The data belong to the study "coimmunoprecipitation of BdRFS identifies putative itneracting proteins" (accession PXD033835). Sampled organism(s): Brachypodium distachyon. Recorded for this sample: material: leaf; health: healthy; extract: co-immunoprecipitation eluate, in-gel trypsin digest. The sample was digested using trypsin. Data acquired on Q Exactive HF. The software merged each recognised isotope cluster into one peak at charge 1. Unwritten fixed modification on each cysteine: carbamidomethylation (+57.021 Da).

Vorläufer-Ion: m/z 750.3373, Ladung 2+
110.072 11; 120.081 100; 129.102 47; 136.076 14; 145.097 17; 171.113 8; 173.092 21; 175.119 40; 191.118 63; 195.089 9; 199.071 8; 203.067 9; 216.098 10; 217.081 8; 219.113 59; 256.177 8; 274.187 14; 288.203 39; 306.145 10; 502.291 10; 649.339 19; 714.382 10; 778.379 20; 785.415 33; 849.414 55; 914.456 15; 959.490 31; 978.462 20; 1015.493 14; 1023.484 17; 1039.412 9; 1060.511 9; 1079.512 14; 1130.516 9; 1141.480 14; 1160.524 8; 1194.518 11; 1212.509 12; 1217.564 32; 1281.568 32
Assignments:
175.119 → y1+ +R
274.187 → y2+ +V
502.291 → y4+ +EV
649.339 → y5+ +M(ox)
778.379 → y6+ +E
849.414 → y7+ +A
978.462 → y8+ +E
1079.512 → y9+ +T
1194.518 → y10+ +D
1281.568 → y11+ +S
219.113 → b2+ +FA
306.145 → b3+ +S
256.177 → y2-H2O+
714.382 → y6-CH4SO+
785.415 → y7-CH4SO+
914.456 → y8-CH4SO+
1217.564 → y11-CH4SO+
191.118 → a2+
199.071 → internal-DT-H2O
203.067 → internal-SD
217.081 → internal-DT
120.081 → immonium F
ID: FASDTEAEM(ox)EVVR
Certainty: confident, 99%
Chemical formula: C62H98N16O25S | Mass error: -0.6 ppm | Intensity explained: 66% | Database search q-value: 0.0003 | Protein match: Formate--tetrahydrofolate ligase (LOC100821958, I1IQK7) | Position in protein: 546-558 | Species: Brachypodium distachyon | Order not shown by the fragments: F1-A2, E10-V11